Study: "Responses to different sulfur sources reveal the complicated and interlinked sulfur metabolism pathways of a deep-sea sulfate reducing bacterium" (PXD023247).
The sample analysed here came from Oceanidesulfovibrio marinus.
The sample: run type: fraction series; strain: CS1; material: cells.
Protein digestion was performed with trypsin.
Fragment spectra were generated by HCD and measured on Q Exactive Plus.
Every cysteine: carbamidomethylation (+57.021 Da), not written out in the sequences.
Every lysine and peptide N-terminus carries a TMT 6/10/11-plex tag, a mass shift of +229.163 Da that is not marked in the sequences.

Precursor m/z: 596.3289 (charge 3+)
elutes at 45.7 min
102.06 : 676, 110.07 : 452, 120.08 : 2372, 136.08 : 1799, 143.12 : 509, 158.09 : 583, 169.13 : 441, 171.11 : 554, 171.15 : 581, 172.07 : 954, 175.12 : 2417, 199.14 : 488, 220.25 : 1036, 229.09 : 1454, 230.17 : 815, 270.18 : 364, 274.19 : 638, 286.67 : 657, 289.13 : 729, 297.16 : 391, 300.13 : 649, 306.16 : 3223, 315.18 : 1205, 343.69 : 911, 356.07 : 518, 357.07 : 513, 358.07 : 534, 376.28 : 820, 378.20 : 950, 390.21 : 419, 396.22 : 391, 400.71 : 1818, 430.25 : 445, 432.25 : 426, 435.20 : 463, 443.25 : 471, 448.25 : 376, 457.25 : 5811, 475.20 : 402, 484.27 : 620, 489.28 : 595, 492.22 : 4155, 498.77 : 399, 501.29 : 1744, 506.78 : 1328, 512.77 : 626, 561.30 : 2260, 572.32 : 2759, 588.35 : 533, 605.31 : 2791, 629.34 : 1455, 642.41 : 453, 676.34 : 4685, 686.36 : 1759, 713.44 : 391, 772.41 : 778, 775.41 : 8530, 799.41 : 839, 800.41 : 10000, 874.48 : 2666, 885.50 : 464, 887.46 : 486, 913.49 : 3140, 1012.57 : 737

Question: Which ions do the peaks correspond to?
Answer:
800.41 b7
775.41 y7
676.34 y6
492.22 y4
306.16 y2
913.49 b8
605.31 y5
572.32 b4
874.48 y8
175.12 y1
686.36 b6
501.29 b3
629.34 b5
229.09 internal-GGN
172.07 internal-GN
230.17 intact tag
772.41 a7
1012.57 b9
289.13 y2-NH3
102.06 imm E
300.13 internal-AGGN
158.09 y1-NH3
171.15 internal-VV-CO
171.11 internal-VA
143.12 internal-VA-CO
199.14 internal-VV
885.50 a8
435.20 y3
430.25 b2
475.20 y4-NH3
270.18 internal-VVA

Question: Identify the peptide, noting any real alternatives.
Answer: EAAAGGNLVVALGEMR
Assignment confidence: 0.99

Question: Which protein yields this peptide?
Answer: UDP-N-acetylmuramoyl-tripeptide--D-alanyl-D-alanine ligase (murF, A0ABX6NGI0), residues 366 to 381.